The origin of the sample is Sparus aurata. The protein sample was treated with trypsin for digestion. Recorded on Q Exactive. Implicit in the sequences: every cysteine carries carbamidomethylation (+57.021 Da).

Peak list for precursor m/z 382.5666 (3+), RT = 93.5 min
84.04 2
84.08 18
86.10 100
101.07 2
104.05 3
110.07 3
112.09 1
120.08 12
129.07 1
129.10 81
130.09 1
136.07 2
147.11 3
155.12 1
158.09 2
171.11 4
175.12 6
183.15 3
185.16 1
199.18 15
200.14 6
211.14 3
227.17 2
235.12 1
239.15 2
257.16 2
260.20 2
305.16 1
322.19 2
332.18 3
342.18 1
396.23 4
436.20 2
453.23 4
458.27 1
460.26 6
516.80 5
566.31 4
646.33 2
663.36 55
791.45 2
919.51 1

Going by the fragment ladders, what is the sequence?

For the precursor at m/z 382.5666 in charge state 3+, the neutral mass is 1144.678 Da.

We read the y series from the C-terminus, starting from water plus a proton (19.018):
y1 175.12: +156.10 = R
y2 322.19: +147.07 = F
y3 453.23: +131.04 = M
y4 566.31: +113.08 = L/I
y5 663.36: +97.05 = P
y6 791.45: +128.09 = K
y(n) 919.51: +128.06 = a gap (could be Q, or A + G, in either order)
Difference between MH+ and the last y ion: 226.18 = tentatively L/I + L/I

Result: <gap 226.18><gap 128.06>KPLMFR, incomplete where a mass is shown. L stands for leucine or isoleucine, which have the same mass.

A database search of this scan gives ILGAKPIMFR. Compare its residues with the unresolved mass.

IL accounts for the 226.18 gap (calc. 226.168).
GA accounts for the 128.06 gap (calc. 128.059).
Peptide mass: 1144.679 Da (calculated).

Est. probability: 99%
Marked peaks: 84.08 immonium K-NH3; 86.10 immonium L/I; 101.07 internal GA-CO; 104.05 immonium M; 112.09 immonium R-NH3; 120.08 immonium F; 129.07 internal GA; 158.09 y1-NH3; 171.11 internal LG; 175.12 y1; 183.15 internal PI-CO; 199.18 a2; 200.14 internal AK; 211.14 internal PI; 227.17 b2; 257.16 internal GAK; 305.16 y2-NH3; 322.19 y2; 332.18 y5++; 342.18 internal PIM; 396.23 y6++; 436.20 y3-NH3; 453.23 y3; 460.26 y8++; 516.80 y9++; 566.31 y4; 646.33 y5-NH3; 663.36 y5; 791.45 y6; 919.51 y8